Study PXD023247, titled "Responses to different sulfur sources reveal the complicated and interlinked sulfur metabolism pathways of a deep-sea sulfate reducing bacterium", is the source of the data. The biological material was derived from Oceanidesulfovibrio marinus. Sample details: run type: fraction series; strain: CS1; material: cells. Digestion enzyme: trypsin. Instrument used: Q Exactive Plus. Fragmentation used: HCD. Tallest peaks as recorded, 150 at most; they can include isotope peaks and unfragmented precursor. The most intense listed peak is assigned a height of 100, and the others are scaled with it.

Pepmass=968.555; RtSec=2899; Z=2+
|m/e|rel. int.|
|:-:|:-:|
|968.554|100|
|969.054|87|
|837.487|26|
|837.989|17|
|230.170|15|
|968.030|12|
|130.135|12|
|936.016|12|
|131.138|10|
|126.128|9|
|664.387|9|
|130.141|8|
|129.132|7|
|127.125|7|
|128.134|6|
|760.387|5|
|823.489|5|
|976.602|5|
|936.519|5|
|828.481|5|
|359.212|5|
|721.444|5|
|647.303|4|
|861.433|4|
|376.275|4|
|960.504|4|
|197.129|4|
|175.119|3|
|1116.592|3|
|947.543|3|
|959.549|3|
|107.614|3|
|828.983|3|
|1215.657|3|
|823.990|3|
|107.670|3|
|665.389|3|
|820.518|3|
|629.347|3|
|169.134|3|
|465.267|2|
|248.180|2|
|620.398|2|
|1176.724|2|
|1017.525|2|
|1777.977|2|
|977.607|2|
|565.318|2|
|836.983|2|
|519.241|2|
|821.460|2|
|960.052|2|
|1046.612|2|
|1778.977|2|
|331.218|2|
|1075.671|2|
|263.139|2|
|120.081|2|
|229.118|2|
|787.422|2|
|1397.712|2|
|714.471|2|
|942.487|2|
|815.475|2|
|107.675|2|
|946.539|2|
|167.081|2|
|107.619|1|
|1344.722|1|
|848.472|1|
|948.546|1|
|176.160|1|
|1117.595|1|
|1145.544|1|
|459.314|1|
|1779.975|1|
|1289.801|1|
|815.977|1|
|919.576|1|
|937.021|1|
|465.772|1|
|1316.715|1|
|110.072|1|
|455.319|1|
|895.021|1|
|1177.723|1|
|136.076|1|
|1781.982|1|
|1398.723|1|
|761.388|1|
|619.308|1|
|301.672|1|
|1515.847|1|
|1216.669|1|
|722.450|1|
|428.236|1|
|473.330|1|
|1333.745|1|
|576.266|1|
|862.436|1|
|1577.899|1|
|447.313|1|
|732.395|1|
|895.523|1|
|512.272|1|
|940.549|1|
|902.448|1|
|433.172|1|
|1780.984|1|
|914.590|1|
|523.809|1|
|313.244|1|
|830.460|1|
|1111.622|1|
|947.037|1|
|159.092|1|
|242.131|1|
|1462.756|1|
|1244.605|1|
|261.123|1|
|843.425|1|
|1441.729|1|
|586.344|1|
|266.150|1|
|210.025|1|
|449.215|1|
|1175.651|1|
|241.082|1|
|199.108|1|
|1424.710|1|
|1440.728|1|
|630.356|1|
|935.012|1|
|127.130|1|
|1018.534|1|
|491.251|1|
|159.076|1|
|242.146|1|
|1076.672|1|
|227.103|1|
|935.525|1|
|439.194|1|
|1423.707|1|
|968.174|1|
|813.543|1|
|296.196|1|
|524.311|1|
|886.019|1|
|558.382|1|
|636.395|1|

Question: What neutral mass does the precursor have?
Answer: The calculation (m/z − 1.00728) × 2 returns 1935.095 Da.

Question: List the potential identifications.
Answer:
1. [+229.1629]-EC[+57.0215]GALTVGVVTK[+229.1629]PF [99%]

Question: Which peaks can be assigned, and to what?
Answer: y2 = 263.139; y3 = 620.398; y4 = 721.444; y5 = 820.518; y6 = 919.576; y7 = 976.602; y8 = 1075.671; y9 = 1176.724; y10 = 1289.801; y13 = 1577.899; b1 = 359.212; b2 = 519.241; b3 = 576.266; b4 = 647.303; b5 = 760.387; b6 = 861.433; b7 = 960.504; b8 = 1017.525; b9 = 1116.592; b10 = 1215.657; b11 = 1316.715; b12 2+ = 837.487; b13 2+ = 886.019; y10-H2O 2+ = 636.395; b6-H2O = 843.425; b7-H2O = 942.487; b12-H2O 2+ = 828.481; a1 = 331.218; a2 = 491.251; a4 = 619.308; a5 = 732.395; p-H2O 2+ = 959.549; p 2+ = 968.554; internal K[+229.1629]P = 455.319; internal TK[+229.1629] = 459.314; internal VTK[+229.1629] = 558.382; F immonium = 120.081; cleaved tag = 230.170; tag reporter = 126.128; tag reporter = 127.125; tag reporter = 127.130; tag reporter = 128.134; tag reporter = 129.132; tag reporter = 130.135; tag reporter = 130.141; tag reporter = 131.138; y4 M+1 = 722.450; b5 M+1 = 761.388; b12-H2O 2+ M+1 = 828.983; b12 2+ M+1 = 837.989; b6 M+1 = 862.436; p-H2O 2+ M+1 = 960.052; p 2+ M+1 = 969.054; y7 M+1 = 977.607; b8 M+1 = 1018.534; y8 M+1 = 1076.672; b9 M+1 = 1117.595; y9 M+1 = 1177.723; b10 M+1 = 1216.669

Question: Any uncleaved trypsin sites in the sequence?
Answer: Zero.